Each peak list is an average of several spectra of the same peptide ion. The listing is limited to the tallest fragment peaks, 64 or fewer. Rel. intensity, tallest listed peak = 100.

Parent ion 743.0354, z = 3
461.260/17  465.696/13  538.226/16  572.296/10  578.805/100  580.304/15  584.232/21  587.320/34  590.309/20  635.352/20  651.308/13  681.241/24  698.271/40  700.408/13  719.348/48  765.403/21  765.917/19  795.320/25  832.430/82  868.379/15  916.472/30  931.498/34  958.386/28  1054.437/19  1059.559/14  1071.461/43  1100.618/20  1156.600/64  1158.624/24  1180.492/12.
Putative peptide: GESFYNPYIPQVLEELSNK 99%
Modified residues: none; Calculated monoisotopic mass: 2226.0845 Da; Residues the ladder does not order: G1-Y5, L16-K19
Marked peaks:
y4 461.260
internal-YNPY 538.226
y5-H2O 572.296
y10++ 578.805
b5 584.232
y5 590.309
y11++ 635.352
b6-NH3 681.241
b6 698.271
y6 719.348
y13++ 765.403
y13++ isotope 765.917
b7 795.320
y7 832.430
y8 931.498
b8 958.386
b9-NH3 1054.437
y9 1059.559
b9 1071.461
y10 1156.600

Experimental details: Biological source: Zea mays. The technique used to fragment the peptides was CID.